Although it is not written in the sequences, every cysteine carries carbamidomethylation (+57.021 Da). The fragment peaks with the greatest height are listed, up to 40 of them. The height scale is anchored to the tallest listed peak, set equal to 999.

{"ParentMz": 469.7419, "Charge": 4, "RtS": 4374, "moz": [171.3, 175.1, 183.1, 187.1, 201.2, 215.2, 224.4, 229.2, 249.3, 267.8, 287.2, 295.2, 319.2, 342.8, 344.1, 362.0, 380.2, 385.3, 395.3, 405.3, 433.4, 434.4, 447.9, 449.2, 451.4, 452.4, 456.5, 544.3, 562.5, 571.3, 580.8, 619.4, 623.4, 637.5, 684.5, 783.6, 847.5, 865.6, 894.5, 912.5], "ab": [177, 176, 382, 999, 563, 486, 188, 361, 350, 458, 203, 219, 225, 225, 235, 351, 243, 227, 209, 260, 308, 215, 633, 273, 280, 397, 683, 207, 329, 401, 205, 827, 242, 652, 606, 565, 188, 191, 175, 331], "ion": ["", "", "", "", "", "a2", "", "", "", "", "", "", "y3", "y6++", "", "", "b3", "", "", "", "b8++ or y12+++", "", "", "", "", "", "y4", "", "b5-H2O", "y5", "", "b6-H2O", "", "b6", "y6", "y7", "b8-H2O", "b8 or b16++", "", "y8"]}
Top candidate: ELHSLGLDVEVLDHGDK
How sure: near certain, 99%
Chemical formula: C81H130N22O29
Theoretical neutral mass: 1874.9374 Da
Explained intensity: 44%
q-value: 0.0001
Protein: DNA-directed RNA polymerase subunit beta (rpoB, Q9RVV9)
Measured neutral mass: 1874.938 Da

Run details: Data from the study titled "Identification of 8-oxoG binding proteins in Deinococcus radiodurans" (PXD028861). Species: Deinococcus radiodurans R1 = ATCC 13939 = DSM 20539. Lysates were pulled down with biotinylated 8-oxoG or unmodified 24-mer RNA on streptavidin beads and eluted with high salt. The eluate was run briefly into SDS-PAGE and digested with trypsin in-gel. LC-MS/MS on Orbitrap, with Sequest HT spectral counting. Sample details: strain: R1 (ATCC 13939); material: whole-cell lysate; genotype: wild type; treatment: 8-oxoG-modified RNA bait; medium: TGY; time: harvested at OD600 0.8; extract: RNA affinity pull-down eluate. Cleavage enzyme: trypsin. The fragmentation method was HCD. Fragment m/z values are accurate only to about 0.5.